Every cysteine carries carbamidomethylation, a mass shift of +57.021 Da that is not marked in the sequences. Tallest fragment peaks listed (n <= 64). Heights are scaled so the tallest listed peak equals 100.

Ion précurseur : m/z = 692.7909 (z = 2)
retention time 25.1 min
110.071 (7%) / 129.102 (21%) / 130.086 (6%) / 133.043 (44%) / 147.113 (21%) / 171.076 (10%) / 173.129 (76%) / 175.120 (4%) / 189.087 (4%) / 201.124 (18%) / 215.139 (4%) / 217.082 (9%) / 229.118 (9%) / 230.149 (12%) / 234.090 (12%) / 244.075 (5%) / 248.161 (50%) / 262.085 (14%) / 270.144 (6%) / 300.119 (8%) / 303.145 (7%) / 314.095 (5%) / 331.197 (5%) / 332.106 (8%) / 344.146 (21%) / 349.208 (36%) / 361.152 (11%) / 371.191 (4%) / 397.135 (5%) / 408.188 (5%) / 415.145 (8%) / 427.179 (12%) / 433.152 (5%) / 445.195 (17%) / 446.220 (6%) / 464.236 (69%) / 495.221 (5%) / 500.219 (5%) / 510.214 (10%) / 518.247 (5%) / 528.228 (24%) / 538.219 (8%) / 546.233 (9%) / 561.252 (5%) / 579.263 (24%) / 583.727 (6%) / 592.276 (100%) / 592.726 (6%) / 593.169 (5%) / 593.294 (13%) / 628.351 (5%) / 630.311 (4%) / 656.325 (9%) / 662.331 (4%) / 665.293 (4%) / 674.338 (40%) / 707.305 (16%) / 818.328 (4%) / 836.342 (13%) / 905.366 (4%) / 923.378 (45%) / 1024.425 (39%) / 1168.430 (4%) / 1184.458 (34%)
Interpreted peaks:
mz,ion
129.10,y1-H2O
130.09,y1-NH3
133.04,C(cam) immonium
147.11,y1
171.08,TS-H2O internal
173.13,a2
189.09,TS internal
201.12,b2
217.08,SE internal
230.15,y2-H2O
234.09,CT-CO internal
244.08,CT-H2O internal
248.16,y2
262.09,CT internal
300.12,DPS internal
332.11,SED internal
361.15,b3
408.19,y3
495.22,y4
583.73,y10-H2O²⁺
592.28,y5
592.73,y10²⁺
707.31,y6
818.33,y7-H2O
836.34,y7
905.37,y8-H2O
923.38,y8
1024.43,y9
1184.46,y10
Call: SICTSEDPSCTK
Posterior probability: 0.99
Alternative assignments: none found
Modifications: only the fixed ones
Formula: C53H89N15O24S2
Calculated mass: 1383.5646 Da
Precursor mass error: +1.9 ppm
Cleavages seen: 10 of 11
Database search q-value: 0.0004
From protein: Aminopeptidase (npepps, A0A8M1NSE3)
Protein's organism: Danio rerio
Measured neutral mass: 1383.567 Da
Cleavage: one end was not made by the enzyme
Order not fixed by the main ion series: S1-I2

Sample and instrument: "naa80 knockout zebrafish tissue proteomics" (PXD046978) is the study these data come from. Taxonomy: Danio rerio. Sample conditions: material: gut; genotype: wild type. Digestion of the proteins employed trypsin. Instrument: Orbitrap Exploris 480, HCD.